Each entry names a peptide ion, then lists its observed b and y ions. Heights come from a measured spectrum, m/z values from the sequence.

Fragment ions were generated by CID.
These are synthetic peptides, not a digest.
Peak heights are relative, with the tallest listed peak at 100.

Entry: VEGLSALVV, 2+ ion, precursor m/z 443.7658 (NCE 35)
217.155 12 y2
229.118 2 b2
286.140 1 b3
330.239 22 y3
399.224 9 b4
401.276 7 y4
486.256 5 b5
488.308 6 y5
557.293 20 b6
601.392 1 y6
658.413 2 y7
670.377 24 b7
769.445 100 b8
787.456 1 y8

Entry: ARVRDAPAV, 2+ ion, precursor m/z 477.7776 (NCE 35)
189.123 3 y2
228.146 4 b2
242.161 6 b4²⁺
286.176 15 y3
299.675 100 b5²⁺
314.674 1 y6²⁺
327.214 3 b3
335.193 7 b6²⁺
357.213 55 y4
364.208 1 y7²⁺
383.720 3 b7²⁺
419.238 8 b8²⁺
442.259 3 y8²⁺
483.315 3 b4
598.342 45 b5
628.341 2 y6
669.379 2 b6
727.410 7 y7
766.432 1 b7
837.469 1 b8
883.511 1 y8

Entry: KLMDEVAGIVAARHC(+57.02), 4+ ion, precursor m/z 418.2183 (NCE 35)
158.074 1 y3³⁺
179.048 1 y1
187.117 1 b3²⁺
205.432 1 y5³⁺
238.455 1 y6³⁺
242.186 1 b2
272.126 1 y4²⁺
276.150 1 y7³⁺
307.645 1 y5²⁺
309.152 1 b5²⁺
316.107 1 y2
318.836 23 y9³⁺
351.859 1 y10³⁺
357.179 4 y6²⁺
358.686 7 b6²⁺
373.227 1 b3
394.873 14 y11³⁺
413.721 1 y7²⁺
422.715 1 b8²⁺
433.215 1 y12³⁺
452.255 1 b13³⁺
472.209 1 y3
476.896 1 y13³⁺
477.751 100 y9²⁺
488.254 1 b4
514.590 1 y14³⁺
527.285 5 y10²⁺
543.246 1 y4
564.310 1 b11²⁺
591.806 1 y11²⁺
614.283 1 y5
617.296 21 b5
649.320 1 y12²⁺
713.351 1 y6
716.365 12 b6
746.409 1 b14²⁺
771.382 1 y14²⁺
787.402 1 b7
826.435 1 y7
844.423 1 b8
883.457 1 y8
957.507 1 b9

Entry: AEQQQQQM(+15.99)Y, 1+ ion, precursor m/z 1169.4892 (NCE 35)
329.117 2 y2
329.146 2 b3
457.175 14 y3
457.204 14 b4
585.234 41 y4
585.263 41 b5
713.292 81 y5
713.321 81 b6
841.351 87 y6
841.380 87 b7
969.409 39 y7
988.415 100 b8
1098.452 1 y8

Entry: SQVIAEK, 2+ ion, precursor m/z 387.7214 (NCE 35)
147.113 2 y1
216.098 48 b2
230.642 1 y4²⁺
276.155 2 y2
280.176 1 y5²⁺
315.166 15 b3
344.205 3 y6²⁺
347.193 10 y3
428.250 3 b4
460.277 27 y4
499.287 1 b5
559.345 100 y5
628.330 3 b6
687.404 1 y6

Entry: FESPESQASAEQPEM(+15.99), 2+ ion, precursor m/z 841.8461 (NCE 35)
277.118 5 b2
295.096 4 y2
364.150 5 b3
392.149 83 y3
461.203 1 b4
520.207 52 y4
590.246 7 b5
649.250 40 y5
677.278 4 b6
720.287 24 y6
805.336 25 b7
807.319 48 y7
876.373 37 b8
878.356 33 y8
963.405 25 b9
1006.415 8 y9
1034.443 57 b10
1093.447 11 y10
1163.485 100 b11
1222.489 1 y11
1291.544 90 b12
1319.542 9 y12
1388.596 1 b13
1406.574 1 y13
1517.639 5 b14
1535.617 1 y14

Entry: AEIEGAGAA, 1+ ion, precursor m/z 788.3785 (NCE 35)
289.151 1 y4
314.171 1 b3
346.172 5 y5
443.214 1 b4
475.215 6 y6
500.235 3 b5
571.272 20 b6
588.299 7 y7
628.294 15 b7
699.331 100 b8
717.341 1 y8

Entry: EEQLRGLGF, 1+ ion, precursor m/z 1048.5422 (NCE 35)
336.192 1 y3
387.151 7 b3
393.213 1 y4
500.235 3 b4
549.314 10 y5
656.336 61 b5
662.398 15 y6
713.358 7 b6
790.457 100 y7
826.442 10 b7
883.463 47 b8
919.500 97 y8

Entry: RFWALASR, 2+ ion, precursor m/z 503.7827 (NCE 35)
175.119 26 y1
223.640 1 y4²⁺
259.158 20 y5²⁺
262.151 5 y2
281.150 1 b4²⁺
304.177 5 b2
333.188 8 y3
337.692 1 b5²⁺
352.198 1 y6²⁺
373.211 1 b6²⁺
416.727 1 b7²⁺
425.732 1 y7²⁺
446.272 11 y4
490.256 8 b3
517.309 19 y5
561.293 23 b4
674.377 54 b5
703.389 61 y6
745.414 64 b6
832.446 49 b7
850.457 100 y7

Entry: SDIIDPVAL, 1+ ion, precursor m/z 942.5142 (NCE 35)
302.207 1 y3
316.150 1 b3
399.260 33 y4
429.234 1 b4
514.287 13 y5
544.261 5 b5
627.371 7 y6
641.314 2 b6
740.383 52 b7
740.455 52 y7
811.420 100 b8

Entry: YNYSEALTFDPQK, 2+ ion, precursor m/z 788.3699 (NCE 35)
275.171 1 y2
278.114 16 b2
368.187 1 y6²⁺
372.224 47 y3
441.177 10 b3
460.248 1 y8²⁺
487.251 46 y4
528.209 5 b4
568.285 1 y10²⁺
634.320 39 y5
649.817 8 y11²⁺
657.251 11 b5
706.838 2 y12²⁺
728.289 15 b6
735.367 100 y6
841.373 26 b7
848.451 42 y7
919.488 45 y8
942.420 13 b8
1048.531 20 y9
1089.489 19 b9
1135.563 41 y10
1204.516 35 b10
1298.626 31 y11
1301.568 1 b11
1412.669 2 y12
1429.627 6 b12

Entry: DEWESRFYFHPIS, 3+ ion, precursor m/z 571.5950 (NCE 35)
219.134 2 y2
227.126 3 y4²⁺
245.077 16 b2
316.187 6 y3
382.192 3 y6²⁺
402.170 12 b6²⁺
431.156 7 b3
453.246 4 y4
455.727 7 y7²⁺
475.704 8 b7²⁺
533.777 6 y8²⁺
557.235 56 b8²⁺
560.199 16 b4
577.293 10 y9²⁺
600.314 12 y5
630.770 3 b9²⁺
641.814 25 y10²⁺
647.231 3 b5
699.299 9 b10²⁺
734.854 100 y11²⁺
747.826 4 b11²⁺
763.377 11 y6
799.375 3 y12²⁺
803.332 10 b6
804.367 19 b12²⁺
910.446 10 y7
950.400 6 b7
1113.464 1 b8
1153.579 1 y9

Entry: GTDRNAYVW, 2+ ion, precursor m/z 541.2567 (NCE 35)
159.076 7 b2
205.097 52 y1
274.103 3 b3
304.166 29 y2
308.146 7 b6²⁺
404.709 3 y6²⁺
430.204 25 b4
439.212 36 b8²⁺
462.222 12 y7²⁺
467.229 14 y3
615.284 6 b6
652.309 7 y5
778.348 46 b7
808.410 1 y6
877.416 100 b8
923.437 2 y7